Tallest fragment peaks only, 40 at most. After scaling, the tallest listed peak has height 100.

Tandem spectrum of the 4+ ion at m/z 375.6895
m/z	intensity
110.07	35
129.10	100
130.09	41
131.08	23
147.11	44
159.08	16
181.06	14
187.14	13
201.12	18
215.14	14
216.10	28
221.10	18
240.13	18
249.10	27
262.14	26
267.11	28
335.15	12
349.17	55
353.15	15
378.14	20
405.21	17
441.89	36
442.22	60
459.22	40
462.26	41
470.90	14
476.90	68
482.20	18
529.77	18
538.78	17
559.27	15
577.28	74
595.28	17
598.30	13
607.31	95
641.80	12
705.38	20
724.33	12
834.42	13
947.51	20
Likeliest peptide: ASQHELEKDLSDK
Confidence: very high
Elemental formula: C62H102N18O25; Error: +1.7 ppm; Bond coverage: 12 of 12; Source protein: Tektin-3 (TEKT3, Q9BXF9); Protein's organism: Homo sapiens; Observed mass: 1498.729 Da
Matched peaks: immonium H 110.07; y1-H2O 129.10; y1-NH3 130.09; a2 131.08; y1 147.11; b2 159.08; internal LS 201.12; internal SQ 216.10; internal HE-H2O 249.10; y2 262.14; internal HE 267.11; internal SQH-H2O 335.15; y3 349.17; internal SQH 353.15; y10^3 405.21; y4 462.26; y12^3 476.90; internal SQHE 482.20; y9-H2O^2 529.77; y9^2 538.78; y5-H2O 559.27; y5 577.28; y10-H2O^2 598.30; y10^2 607.31; y6 705.38; y7 834.42; y8 947.51

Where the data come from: Organism(s): Homo sapiens. Enzymatic digestion was performed using trypsin. Fragmentation was done with HCD.